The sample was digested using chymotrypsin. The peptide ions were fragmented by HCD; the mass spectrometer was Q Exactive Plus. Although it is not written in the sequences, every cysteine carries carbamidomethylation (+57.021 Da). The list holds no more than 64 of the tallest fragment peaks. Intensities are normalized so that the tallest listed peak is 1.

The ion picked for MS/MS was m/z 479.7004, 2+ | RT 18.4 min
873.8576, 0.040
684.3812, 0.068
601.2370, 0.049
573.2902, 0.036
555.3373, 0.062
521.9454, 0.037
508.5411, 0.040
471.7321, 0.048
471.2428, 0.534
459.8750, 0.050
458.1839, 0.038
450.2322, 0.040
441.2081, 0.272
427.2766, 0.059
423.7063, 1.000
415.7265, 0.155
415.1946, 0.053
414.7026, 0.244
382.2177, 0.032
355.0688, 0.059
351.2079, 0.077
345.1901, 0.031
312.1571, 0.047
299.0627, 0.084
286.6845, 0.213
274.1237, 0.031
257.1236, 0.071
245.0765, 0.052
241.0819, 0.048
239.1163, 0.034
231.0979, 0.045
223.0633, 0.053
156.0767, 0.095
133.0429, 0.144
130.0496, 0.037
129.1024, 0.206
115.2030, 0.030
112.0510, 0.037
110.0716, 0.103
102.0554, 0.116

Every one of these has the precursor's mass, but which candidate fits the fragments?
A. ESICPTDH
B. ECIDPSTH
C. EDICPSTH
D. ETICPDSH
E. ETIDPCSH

Option C.

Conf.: high
Fragment assignments: {"102.0554": "a1", "110.0716": "imm(H)", "133.0429": "imm(C(cam))", "156.0767": "y1", "239.1163": "y2-H2O", "245.0765": "b2", "257.1236": "y2", "441.2081": "y4", "601.2370": "y5"}